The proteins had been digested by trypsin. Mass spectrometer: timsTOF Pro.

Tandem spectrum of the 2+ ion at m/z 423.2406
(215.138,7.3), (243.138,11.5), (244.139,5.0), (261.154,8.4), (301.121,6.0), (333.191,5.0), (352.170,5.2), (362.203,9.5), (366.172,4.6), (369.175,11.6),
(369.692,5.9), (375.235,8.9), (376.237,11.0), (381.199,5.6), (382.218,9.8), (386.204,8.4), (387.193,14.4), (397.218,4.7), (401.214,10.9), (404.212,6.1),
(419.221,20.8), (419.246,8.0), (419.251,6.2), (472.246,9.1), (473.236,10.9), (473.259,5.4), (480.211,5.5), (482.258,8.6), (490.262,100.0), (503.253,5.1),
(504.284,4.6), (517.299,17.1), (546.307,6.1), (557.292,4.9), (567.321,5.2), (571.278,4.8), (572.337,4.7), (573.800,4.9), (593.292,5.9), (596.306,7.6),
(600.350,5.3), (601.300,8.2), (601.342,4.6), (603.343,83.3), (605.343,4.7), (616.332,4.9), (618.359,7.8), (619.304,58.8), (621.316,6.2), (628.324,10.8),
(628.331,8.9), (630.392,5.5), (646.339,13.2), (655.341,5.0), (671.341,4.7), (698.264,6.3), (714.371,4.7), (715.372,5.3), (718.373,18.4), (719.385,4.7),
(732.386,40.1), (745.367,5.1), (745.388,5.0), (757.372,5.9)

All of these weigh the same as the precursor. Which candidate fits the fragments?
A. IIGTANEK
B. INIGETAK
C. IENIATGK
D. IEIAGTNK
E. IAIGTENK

IEIAGTNK, labeled D. Tally of matched b and y ions: 2 for A, 2 for B, 3 for C, 7 for D and 2 for E.

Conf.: high
Explained peaks:
- 215.138: a2
- 243.138: b2
- 261.154: y2
- 362.203: y3
- 401.214: y4-H2O
- 419.221: y4
- 472.246: y5-H2O
- 473.236: y5-NH3
- 490.262: y5
- 567.321: b6-H2O
- 603.343: y6
- 714.371: y7-H2O
- 715.372: y7-NH3
- 732.386: y7